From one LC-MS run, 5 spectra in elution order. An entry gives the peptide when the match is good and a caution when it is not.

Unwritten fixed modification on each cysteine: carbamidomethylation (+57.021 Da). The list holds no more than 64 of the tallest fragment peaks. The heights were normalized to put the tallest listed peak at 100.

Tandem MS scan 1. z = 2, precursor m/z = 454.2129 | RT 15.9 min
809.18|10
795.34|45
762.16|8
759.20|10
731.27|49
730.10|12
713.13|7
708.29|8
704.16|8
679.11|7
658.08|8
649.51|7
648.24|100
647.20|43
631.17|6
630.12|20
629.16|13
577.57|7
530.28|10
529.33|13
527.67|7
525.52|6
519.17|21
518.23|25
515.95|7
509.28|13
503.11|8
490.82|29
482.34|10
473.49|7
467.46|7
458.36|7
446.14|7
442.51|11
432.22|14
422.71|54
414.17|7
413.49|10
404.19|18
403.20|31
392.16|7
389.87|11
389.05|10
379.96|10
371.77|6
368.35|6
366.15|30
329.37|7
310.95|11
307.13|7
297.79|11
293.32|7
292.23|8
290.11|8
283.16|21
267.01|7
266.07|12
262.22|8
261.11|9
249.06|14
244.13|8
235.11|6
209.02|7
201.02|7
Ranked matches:
- (ac)-M(ox)AEEKGGK, 0.75
- LM(ox)EDLDR, 0.10
Peak labels under the best match:
809.18|10 [n/a]
795.34|45 [n/a]
762.16|8 [n/a]
759.20|10 [n/a]
731.27|49 [n/a]
730.10|12 [n/a]
713.13|7 [n/a]
708.29|8 [n/a]
704.16|8 [b6]
679.11|7 [n/a]
658.08|8 [n/a]
649.51|7 [n/a]
648.24|100 [n/a]
647.20|43 [y6]
631.17|6 [n/a]
630.12|20 [b5-NH3 or y6-NH3]
629.16|13 [b5-H2O or y6-H2O]
577.57|7 [n/a]
530.28|10 [n/a]
529.33|13 [n/a]
527.67|7 [n/a]
525.52|6 [n/a]
519.17|21 [n/a]
518.23|25 [y5]
515.95|7 [n/a]
509.28|13 [n/a]
503.11|8 [n/a]
490.82|29 [n/a]
482.34|10 [n/a]
473.49|7 [n/a]
467.46|7 [n/a]
458.36|7 [n/a]
446.14|7 [n/a]
442.51|11 [n/a]
432.22|14 [n/a]
422.71|54 [n/a]
414.17|7 [n/a]
413.49|10 [n/a]
404.19|18 [n/a]
403.20|31 [n/a]
392.16|7 [n/a]
389.87|11 [b3]
389.05|10 [y4]
379.96|10 [n/a]
371.77|6 [n/a]
368.35|6 [n/a]
366.15|30 [n/a]
329.37|7 [n/a]
310.95|11 [n/a]
307.13|7 [n/a]
297.79|11 [n/a]
293.32|7 [n/a]
292.23|8 [n/a]
290.11|8 [n/a]
283.16|21 [n/a]
267.01|7 [n/a]
266.07|12 [n/a]
262.22|8 [n/a]
261.11|9 [y3 or b2]
249.06|14 [n/a]
244.13|8 [n/a]
235.11|6 [n/a]
209.02|7 [n/a]
201.02|7 [n/a]

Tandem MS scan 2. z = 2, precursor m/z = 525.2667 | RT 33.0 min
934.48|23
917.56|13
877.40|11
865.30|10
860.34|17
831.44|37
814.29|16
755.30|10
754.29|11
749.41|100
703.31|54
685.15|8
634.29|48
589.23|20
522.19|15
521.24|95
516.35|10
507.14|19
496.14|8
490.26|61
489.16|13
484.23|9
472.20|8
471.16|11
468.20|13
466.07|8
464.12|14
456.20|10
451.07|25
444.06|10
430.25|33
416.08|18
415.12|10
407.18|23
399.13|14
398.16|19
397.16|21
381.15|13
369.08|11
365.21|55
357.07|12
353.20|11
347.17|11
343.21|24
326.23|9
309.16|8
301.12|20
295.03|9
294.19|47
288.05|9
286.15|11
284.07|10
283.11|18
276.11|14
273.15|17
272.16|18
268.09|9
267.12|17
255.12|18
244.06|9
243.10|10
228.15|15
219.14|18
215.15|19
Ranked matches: no peptide assigned

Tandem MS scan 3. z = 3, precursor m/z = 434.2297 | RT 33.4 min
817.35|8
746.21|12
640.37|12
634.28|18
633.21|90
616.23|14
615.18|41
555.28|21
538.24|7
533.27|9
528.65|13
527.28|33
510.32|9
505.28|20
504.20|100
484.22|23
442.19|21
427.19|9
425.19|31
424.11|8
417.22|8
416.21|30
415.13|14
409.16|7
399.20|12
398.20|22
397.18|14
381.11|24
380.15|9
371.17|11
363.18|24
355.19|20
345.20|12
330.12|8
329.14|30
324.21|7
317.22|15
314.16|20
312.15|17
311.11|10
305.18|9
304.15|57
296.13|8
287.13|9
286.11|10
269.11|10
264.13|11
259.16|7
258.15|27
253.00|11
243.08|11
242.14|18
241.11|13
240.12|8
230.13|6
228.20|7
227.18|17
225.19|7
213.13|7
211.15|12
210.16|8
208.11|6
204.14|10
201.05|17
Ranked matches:
- LLQEALEAEER, 0.99
Theoretical neutral mass: 1299.6670 Da
Mass error: +0.2 ppm
Residues whose order the peaks leave open: A8-E9, E10-R11
Peak labels:
817.35|8 [y7]
746.21|12 [n/a]
640.37|12 [n/a]
634.28|18 [y5+i]
633.21|90 [y5]
616.23|14 [n/a]
615.18|41 [n/a]
555.28|21 [b5]
538.24|7 [n/a]
533.27|9 [n/a]
528.65|13 [n/a]
527.28|33 [n/a]
510.32|9 [n/a]
505.28|20 [y4+i]
504.20|100 [y4]
484.22|23 [b4]
442.19|21 [n/a]
427.19|9 [n/a]
425.19|31 [n/a]
424.11|8 [n/a]
417.22|8 [n/a]
416.21|30 [n/a]
415.13|14 [y3-H2O]
409.16|7 [y7^2]
399.20|12 [n/a]
398.20|22 [n/a]
397.18|14 [n/a]
381.11|24 [n/a]
380.15|9 [n/a]
371.17|11 [n/a]
363.18|24 [n/a]
355.19|20 [b3]
345.20|12 [n/a]
330.12|8 [n/a]
329.14|30 [n/a]
324.21|7 [n/a]
317.22|15 [y5^2]
314.16|20 [n/a]
312.15|17 [n/a]
311.11|10 [n/a]
305.18|9 [n/a]
304.15|57 [y2]
296.13|8 [n/a]
287.13|9 [n/a]
286.11|10 [y2-H2O]
269.11|10 [n/a]
264.13|11 [n/a]
259.16|7 [n/a]
258.15|27 [n/a]
253.00|11 [n/a]
243.08|11 [n/a]
242.14|18 [n/a]
241.11|13 [n/a]
240.12|8 [n/a]
230.13|6 [n/a]
228.20|7 [n/a]
227.18|17 [b2]
225.19|7 [n/a]
213.13|7 [n/a]
211.15|12 [n/a]
210.16|8 [n/a]
208.11|6 [n/a]
204.14|10 [n/a]
201.05|17 [n/a]

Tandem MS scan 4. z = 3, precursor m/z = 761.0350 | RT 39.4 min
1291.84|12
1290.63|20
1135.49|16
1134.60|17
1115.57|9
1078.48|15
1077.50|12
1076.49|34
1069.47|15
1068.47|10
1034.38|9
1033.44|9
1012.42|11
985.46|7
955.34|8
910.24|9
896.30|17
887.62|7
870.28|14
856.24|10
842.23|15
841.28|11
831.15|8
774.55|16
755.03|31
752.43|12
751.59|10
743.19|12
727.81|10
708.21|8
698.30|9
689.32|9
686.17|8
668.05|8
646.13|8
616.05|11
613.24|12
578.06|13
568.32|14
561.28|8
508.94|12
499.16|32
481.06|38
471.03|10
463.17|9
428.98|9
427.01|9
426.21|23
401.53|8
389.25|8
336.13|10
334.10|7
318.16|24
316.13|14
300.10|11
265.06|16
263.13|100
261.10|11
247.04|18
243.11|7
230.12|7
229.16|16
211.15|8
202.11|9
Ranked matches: unknown

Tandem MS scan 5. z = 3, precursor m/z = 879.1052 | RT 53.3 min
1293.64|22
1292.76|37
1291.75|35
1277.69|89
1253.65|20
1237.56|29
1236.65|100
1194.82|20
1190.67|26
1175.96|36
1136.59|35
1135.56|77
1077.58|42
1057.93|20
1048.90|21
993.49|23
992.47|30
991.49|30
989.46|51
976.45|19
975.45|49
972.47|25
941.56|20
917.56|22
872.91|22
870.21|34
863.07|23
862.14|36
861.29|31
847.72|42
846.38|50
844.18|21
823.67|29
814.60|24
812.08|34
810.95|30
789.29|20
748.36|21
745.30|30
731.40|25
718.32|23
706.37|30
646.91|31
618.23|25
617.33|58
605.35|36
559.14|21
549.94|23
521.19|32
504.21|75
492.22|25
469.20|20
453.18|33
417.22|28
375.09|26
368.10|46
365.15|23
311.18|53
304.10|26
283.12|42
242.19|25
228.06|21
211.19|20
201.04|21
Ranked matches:
- ASSFQPISGNPVTLTCETQLSLER, 0.99
Theoretical neutral mass: 2634.2959 Da
Mass error: -0.8 ppm
Residues whose order the peaks leave open: A1-Q5, P6-I7, S8-N10, P11-L14, E23-R24
Peak labels:
1293.64|22 [n/a]
1292.76|37 [n/a]
1291.75|35 [n/a]
1277.69|89 [n/a]
1253.65|20 [n/a]
1237.56|29 [y10+i]
1236.65|100 [y10]
1194.82|20 [n/a]
1190.67|26 [n/a]
1175.96|36 [n/a]
1136.59|35 [y9+i]
1135.56|77 [y9]
1077.58|42 [n/a]
1057.93|20 [n/a]
1048.90|21 [n/a]
993.49|23 [n/a]
992.47|30 [n/a]
991.49|30 [n/a]
989.46|51 [b10]
976.45|19 [y8+i]
975.45|49 [y8]
972.47|25 [b10-NH3]
941.56|20 [n/a]
917.56|22 [n/a]
872.91|22 [n/a]
870.21|34 [n/a]
863.07|23 [n/a]
862.14|36 [n/a]
861.29|31 [n/a]
847.72|42 [n/a]
846.38|50 [y7]
844.18|21 [n/a]
823.67|29 [n/a]
814.60|24 [n/a]
812.08|34 [n/a]
810.95|30 [n/a]
789.29|20 [n/a]
748.36|21 [n/a]
745.30|30 [y6]
731.40|25 [b7]
718.32|23 [n/a]
706.37|30 [n/a]
646.91|31 [n/a]
618.23|25 [n/a]
617.33|58 [y5]
605.35|36 [n/a]
559.14|21 [n/a]
549.94|23 [n/a]
521.19|32 [b5]
504.21|75 [y4]
492.22|25 [n/a]
469.20|20 [n/a]
453.18|33 [n/a]
417.22|28 [y3]
375.09|26 [b4-H2O]
368.10|46 [n/a]
365.15|23 [a4]
311.18|53 [n/a]
304.10|26 [y2]
283.12|42 [n/a]
242.19|25 [n/a]
228.06|21 [b3-H2O]
211.19|20 [n/a]
201.04|21 [n/a]

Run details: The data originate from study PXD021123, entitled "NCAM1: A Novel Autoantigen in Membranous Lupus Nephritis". organism=Homo sapiens. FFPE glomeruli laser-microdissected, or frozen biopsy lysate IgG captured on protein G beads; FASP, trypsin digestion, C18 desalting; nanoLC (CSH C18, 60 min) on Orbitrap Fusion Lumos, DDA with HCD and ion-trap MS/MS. Digestion was done with trypsin. MS/MS on Orbitrap Fusion Lumos, fragmentation by HCD. Low-resolution MS/MS; allow 0.5 m/z on fragment masses.